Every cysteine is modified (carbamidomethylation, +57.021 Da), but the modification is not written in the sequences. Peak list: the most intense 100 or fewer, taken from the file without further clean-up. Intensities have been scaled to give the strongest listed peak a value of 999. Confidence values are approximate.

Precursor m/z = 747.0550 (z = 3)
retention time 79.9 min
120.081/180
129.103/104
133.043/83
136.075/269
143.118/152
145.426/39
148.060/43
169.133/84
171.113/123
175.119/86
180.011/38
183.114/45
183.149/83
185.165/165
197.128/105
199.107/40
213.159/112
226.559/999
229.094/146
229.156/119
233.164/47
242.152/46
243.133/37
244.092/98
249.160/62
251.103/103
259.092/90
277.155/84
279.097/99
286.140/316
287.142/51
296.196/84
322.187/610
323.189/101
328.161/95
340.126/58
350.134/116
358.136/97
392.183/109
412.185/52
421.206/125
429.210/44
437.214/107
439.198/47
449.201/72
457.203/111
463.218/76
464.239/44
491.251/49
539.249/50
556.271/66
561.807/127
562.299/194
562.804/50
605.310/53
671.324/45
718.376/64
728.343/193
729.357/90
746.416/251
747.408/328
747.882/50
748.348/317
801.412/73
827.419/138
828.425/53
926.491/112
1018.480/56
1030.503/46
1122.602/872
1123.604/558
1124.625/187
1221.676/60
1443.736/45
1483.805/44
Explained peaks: 175.119 [y1 +R]; 322.187 [y2 +F]; 437.214 [y3 +D]; 671.324 [y5 +PH]; 728.343 [y6 +G]; 827.419 [y7 +V]; 926.491 [y8 +V]; 1122.602 [y10 +PV]; 561.807 [y10++]; 1221.676 [y11 +V]; 171.113 [b2 +VA]; 286.140 [b3 +D]; 449.201 [b4 +Y]; 1018.480 [b9]; 556.271 [y4-H2O]; 143.118 [a2]; 421.206 [a4]; 169.133 [internal VP-CO]; 185.165 [internal LV-CO]; 197.128 [internal VP]; 213.159 [internal LV]; 229.094 [internal NN]; 244.092 [internal EN]; 249.160 [internal YL-CO]; 251.103 [internal DY-CO]; 277.155 [internal YL]; 279.097 [internal DY]; 296.196 [internal VPV]; 328.161 [internal NNV]; 340.126 [internal ENN-H2O]; 350.134 [internal ADY]; 358.136 [internal ENN]; 392.183 [internal DYL]; 457.203 [internal VENN]; 463.218 [internal ADYL]; 491.251 [internal DYLV]; 120.081 [Imm-F]; 136.075 [Imm-Y]; 287.142 [b3 13C]; 323.189 [y2 13C]; 828.425 [y7 13C]; 1123.604 [y10 13C]
What it could be:
1) VADYLVENNVPVVVGPHDFR [confident]
Formula: C102H155N27O30 | Calculated monoisotopic mass: 2238.1433 Da | Precursor mass error: -0.1 ppm | Bond coverage: 12 of 19 | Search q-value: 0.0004 | Source protein: Amidohydrolase (CBS1_09760, A0ABX5QU55) | Residues: 255-274 | Taxon: Fervidobacterium changbaicum

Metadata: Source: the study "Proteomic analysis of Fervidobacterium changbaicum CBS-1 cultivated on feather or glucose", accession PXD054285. Organism: Fervidobacterium changbaicum. Digestion protease: trypsin. The instrument was Orbitrap Exploris 480.